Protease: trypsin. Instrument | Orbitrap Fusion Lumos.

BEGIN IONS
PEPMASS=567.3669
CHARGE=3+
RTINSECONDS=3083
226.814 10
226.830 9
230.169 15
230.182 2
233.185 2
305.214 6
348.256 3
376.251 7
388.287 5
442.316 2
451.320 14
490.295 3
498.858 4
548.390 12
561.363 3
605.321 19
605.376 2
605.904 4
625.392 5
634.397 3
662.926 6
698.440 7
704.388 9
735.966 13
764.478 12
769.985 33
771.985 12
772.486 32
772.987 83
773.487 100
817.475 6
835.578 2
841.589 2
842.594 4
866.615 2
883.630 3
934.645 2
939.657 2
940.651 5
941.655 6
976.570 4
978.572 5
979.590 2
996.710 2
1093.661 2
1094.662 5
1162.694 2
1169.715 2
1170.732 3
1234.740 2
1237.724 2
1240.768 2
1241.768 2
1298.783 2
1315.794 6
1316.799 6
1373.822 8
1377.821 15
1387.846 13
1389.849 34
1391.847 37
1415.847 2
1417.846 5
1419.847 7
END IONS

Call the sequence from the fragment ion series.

The neutral mass calculated from the precursor m/z 567.3669 and charge 3+ is 1699.079 Da.

Reading the y ions from the C-terminus, with water plus a proton (19.018) as the start:
y1 451.320: +432.302 = K(+304.21)
y2 883.630: +432.310 = K(+304.21)
y3 996.710: +113.080 = L/I
How far from the last y ion to MH+? 703.38 = a gap (residues unknown)

Here is the b series, read from the N-terminus and starting from a proton (1.007):
b1 376.251: +375.244 = A with the terminal +304.21
b2 490.295: +114.044 = N
b3 605.321: +115.026 = D
b4 704.388: +99.067 = V
b5 817.475: +113.087 = L/I
MH+ less water exceeds the last b ion by 864.60, corresponding to tentatively K(+304.21) + K(+304.21)

Sequence matched: [+304.2071]-ANDVLK[+304.2071]K[+304.2071] (theoretical mass 1699.081 Da). Note that the steps do not separate L from I.

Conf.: confident, 99%
Annotated peaks: 305.21 [tag ion] | 348.26 [a1] | 376.25 [b1] | 442.32 [y2(2+)] | 451.32 [y1] | 490.30 [b2] | 498.86 [y3(2+)] | 548.39 [y4(2+)] | 561.36 [precursor-18(3+)] | 605.32 [b3] | 605.90 [y5(2+)] | 625.39 [b6(2+)] | 662.93 [y6(2+)] | 704.39 [b4] | 817.48 [b5] | 883.63 [y2] | 996.71 [y3]